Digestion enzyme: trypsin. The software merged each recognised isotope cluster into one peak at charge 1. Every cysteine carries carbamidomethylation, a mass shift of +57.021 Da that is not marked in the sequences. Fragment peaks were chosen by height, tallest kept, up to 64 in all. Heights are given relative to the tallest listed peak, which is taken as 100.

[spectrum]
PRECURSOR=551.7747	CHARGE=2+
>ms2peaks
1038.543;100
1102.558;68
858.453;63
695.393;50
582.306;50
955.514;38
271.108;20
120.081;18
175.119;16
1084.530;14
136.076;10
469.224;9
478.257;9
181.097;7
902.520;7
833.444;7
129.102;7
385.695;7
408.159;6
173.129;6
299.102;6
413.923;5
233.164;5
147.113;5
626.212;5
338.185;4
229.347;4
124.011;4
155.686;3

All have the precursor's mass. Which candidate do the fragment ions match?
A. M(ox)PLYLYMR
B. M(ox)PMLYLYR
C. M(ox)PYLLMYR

C

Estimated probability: 99%
Explained peaks:
  136.076 imm(Y)
  175.119 y(1)
  181.097 b(2)-CH4SO
  338.185 y(2)
  408.159 b(3)
  469.224 y(3)
  478.257 y(7)²⁺
  582.306 y(4)
  695.393 y(5)
  858.453 y(6)
  955.514 y(7)